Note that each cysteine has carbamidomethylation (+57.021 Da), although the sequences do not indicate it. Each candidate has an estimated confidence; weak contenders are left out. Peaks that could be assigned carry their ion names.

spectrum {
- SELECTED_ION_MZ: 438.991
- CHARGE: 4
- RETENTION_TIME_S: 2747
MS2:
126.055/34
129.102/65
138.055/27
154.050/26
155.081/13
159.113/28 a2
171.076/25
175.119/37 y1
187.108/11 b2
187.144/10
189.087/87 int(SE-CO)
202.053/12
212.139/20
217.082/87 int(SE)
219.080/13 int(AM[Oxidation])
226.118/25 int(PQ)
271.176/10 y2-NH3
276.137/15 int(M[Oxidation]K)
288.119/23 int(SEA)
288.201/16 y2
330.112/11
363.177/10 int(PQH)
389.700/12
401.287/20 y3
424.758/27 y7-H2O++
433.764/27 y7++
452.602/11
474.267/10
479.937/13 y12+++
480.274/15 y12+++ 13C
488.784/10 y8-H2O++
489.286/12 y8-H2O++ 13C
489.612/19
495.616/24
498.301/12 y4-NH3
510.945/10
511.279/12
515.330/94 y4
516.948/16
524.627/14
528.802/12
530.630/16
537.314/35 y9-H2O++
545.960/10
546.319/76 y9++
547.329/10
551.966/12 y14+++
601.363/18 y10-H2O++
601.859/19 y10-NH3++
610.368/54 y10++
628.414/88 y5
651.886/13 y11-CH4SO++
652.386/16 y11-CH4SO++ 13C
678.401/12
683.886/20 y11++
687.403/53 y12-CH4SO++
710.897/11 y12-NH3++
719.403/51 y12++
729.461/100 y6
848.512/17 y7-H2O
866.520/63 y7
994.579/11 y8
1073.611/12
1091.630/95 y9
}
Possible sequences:
* VSEAM[Oxidation]KPQHTLNLLR, probability 99%
Chemical formula: C75H129N23O23S
Theoretical neutral mass: 1751.9352 Da
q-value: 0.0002
Taxon: Segatella baroniae
Measured neutral mass: 1751.935 Da

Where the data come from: The sample is from Segatella baroniae B14. Conditions of this sample: strain: B14; material: cells; medium: M2-B. The proteins were cleaved with trypsin. Spectra were acquired by HCD fragmentation; the instrument was Q Exactive HF.